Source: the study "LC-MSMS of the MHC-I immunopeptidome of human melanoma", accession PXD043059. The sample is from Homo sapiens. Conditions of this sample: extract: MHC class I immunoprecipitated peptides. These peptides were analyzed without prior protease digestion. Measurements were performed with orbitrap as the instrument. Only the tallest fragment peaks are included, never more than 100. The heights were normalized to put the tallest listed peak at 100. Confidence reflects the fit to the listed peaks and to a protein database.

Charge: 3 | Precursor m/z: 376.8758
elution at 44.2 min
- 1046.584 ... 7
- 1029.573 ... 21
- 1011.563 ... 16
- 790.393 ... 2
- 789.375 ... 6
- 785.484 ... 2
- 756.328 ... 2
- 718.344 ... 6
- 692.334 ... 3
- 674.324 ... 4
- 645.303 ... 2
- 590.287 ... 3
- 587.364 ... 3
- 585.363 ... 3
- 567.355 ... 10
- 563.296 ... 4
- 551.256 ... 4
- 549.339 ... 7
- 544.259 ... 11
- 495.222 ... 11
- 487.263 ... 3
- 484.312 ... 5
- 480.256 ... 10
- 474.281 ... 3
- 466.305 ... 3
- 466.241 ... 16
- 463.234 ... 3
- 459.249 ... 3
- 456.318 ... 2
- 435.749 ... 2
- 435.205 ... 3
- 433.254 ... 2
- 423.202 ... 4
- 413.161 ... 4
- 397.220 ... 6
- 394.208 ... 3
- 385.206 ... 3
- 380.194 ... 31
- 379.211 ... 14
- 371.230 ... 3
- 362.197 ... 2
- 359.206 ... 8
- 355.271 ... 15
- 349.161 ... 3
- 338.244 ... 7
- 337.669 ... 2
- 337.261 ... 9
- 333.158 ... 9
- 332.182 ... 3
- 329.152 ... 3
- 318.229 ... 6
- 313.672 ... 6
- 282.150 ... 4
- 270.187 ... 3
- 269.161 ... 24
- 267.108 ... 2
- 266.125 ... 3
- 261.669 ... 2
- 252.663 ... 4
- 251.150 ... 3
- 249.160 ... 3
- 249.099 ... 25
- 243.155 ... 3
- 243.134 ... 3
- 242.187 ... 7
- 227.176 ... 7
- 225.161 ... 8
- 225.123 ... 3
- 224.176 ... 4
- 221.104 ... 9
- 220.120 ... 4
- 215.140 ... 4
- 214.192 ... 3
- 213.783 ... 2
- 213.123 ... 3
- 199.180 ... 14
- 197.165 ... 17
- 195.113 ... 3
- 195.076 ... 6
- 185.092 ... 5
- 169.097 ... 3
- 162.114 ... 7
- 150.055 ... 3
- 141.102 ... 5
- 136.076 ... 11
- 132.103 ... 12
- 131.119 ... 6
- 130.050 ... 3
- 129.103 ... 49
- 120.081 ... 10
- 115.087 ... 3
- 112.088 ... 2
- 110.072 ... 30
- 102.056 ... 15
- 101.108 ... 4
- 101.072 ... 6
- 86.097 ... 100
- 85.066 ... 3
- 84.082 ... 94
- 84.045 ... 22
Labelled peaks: 132.103 (y(1)) | 269.161 (y(2)) | 397.220 (y(3)) | 544.259 (y(4)) | 645.303 (y(5)) | 242.187 (b(2)) | 355.271 (b(3)) | 484.312 (b(4)) | 585.363 (b(5)) | 251.150 (y(2)-H2O) | 379.211 (y(3)-H2O) | 380.194 (y(3)-NH3) | 480.256 (y(4)-CH4SO) | 756.328 (y(6)-H2O) | 224.176 (b(2)-H2O) | 225.161 (b(2)-NH3) | 337.261 (b(3)-H2O) | 338.244 (b(3)-NH3) | 466.305 (b(4)-H2O) | 567.355 (b(5)-H2O) | 101.108 (a(1)) | 214.192 (a(2)) | 456.318 (a(4)) | 413.161 (internal-M(+15.99)QH) | 84.045 (immonium E-H2O) | 84.082 (immonium K-NH3) | 86.097 (immonium L/I) | 101.072 (immonium Q) | 102.056 (immonium E) | 110.072 (immonium H)
Possible peptides:
  KLLETM(+15.99)QHL (0.99)
Modified residues: oxidation on M6; Formula: C49H85N13O15S; Mass error: +4.1 ppm; Matched intensity: 52%; Bonds covered: 7 of 8; From protein: Coiled-coil alpha-helical rod protein 1 (CCHCR1, Q8TD31); Position in protein: 272-280; Measured neutral mass: 1127.606 Da; Residues the ladder does not order: K1-L2